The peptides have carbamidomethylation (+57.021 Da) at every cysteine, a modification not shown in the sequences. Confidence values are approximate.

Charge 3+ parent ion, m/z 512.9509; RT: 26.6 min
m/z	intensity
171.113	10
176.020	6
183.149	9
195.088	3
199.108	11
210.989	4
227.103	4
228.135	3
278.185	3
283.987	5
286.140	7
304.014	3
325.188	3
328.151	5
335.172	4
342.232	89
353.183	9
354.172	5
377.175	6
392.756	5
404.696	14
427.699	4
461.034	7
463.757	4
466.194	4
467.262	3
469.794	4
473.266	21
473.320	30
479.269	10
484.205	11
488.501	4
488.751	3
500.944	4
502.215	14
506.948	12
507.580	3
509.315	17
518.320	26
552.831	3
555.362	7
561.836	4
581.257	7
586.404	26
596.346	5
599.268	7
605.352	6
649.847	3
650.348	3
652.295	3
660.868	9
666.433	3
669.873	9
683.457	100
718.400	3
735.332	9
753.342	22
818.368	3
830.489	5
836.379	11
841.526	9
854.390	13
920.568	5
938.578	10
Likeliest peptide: TPESSPPGTPIGRIK (high, 99%)
Modified residues: none; Formula: C67H113N19O22; Precursor error: +0.1 ppm; Bonds covered: 11 of 14; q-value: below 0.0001; Order taken from the database: G12-K15
Matched peaks:
171.113	10	a2
176.020	6	unknown
183.149	9	unknown
195.088	3	unknown
199.108	11	b2
210.989	4	unknown
227.103	4	int PE
228.135	3	unknown
278.185	3	unknown
283.987	5	unknown
286.140	7	unknown
304.014	3	unknown
325.188	3	unknown
328.151	5	b3
335.172	4	unknown
342.232	89	y6++
353.183	9	int PPGT
354.172	5	unknown
377.175	6	unknown
392.756	5	y7++
404.696	14	unknown
427.699	4	unknown
461.034	7	unknown
463.757	4	unknown
466.194	4	unknown
467.262	3	unknown
469.794	4	y9++
473.266	21	unknown
473.320	30	y4
479.269	10	y14+++
484.205	11	b5-H2O
488.501	4	unknown
488.751	3	unknown
500.944	4	unknown
502.215	14	b5
506.948	12	parent-H2O+++
507.580	3	unknown
509.315	17	y10-H2O++
518.320	26	y10++
552.831	3	y11-H2O++
555.362	7	unknown
561.836	4	y11++
581.257	7	b6-H2O
586.404	26	y5
596.346	5	y12-H2O++
599.268	7	b6
605.352	6	y12++
649.847	3	unknown
650.348	3	unknown
652.295	3	unknown
660.868	9	y13-H2O++
666.433	3	y6-NH3
669.873	9	y13++
683.457	100	y6
718.400	3	y14++
735.332	9	b8-H2O
753.342	22	b8
818.368	3	unknown
830.489	5	unknown
836.379	11	b9-H2O
841.526	9	y8
854.390	13	b9
920.568	5	y9-H2O
938.578	10	y9

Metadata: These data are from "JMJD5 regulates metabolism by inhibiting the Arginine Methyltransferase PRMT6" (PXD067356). Species listed for the study: Homo sapiens and Mus musculus. Sample details: genotype: JMJD5 catalytically dead mutant. Digestion of the proteins employed trypsin. The spectra come from Orbitrap Fusion Lumos, and fragmentation was by HCD.